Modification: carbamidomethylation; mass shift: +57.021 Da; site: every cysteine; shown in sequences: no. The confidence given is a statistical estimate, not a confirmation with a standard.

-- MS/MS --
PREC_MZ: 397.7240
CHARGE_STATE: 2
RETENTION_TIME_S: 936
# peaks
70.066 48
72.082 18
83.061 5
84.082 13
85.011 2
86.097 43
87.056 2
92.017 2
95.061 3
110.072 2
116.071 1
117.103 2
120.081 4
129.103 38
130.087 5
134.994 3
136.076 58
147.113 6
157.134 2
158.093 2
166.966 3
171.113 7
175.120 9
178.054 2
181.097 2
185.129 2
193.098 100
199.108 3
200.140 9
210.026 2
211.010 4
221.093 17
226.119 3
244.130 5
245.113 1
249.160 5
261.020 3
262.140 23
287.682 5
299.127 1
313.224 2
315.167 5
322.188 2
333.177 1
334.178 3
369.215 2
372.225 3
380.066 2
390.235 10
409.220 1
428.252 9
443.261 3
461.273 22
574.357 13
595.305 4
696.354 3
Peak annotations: 147.113 y(1) | 262.140 y(2) | 390.235 y(3) | 461.273 y(4) | 574.357 y(5) | 287.682 y(5)(2+) | 369.215 y(6)(2+) | 221.093 b(2) | 334.178 b(3) | 129.103 y(1)-H2O | 130.087 y(1)-NH3 | 244.130 y(2)-H2O | 245.113 y(2)-NH3 | 372.225 y(3)-H2O | 443.261 y(4)-H2O | 193.098 a(2) | 157.134 int(LA-CO) | 185.129 int(LA) | 200.140 int(AK) | 313.224 int(LAK) | 315.167 int(AKD) | 428.252 int(LAKD) | 84.082 Imm-K-NH3 | 86.097 Imm-L/I | 136.076 Imm-Y
Shortlist:
- GYLAKDK	0.99
Molecular formula: C36H59N9O11
Matched intensity: 73%
Cleavages seen: 6 of 6
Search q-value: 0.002
Observed mass: 793.433 Da

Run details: Proteins were digested with trypsin. Mass spectrometer: Q Exactive HF. Fragmentation method: HCD.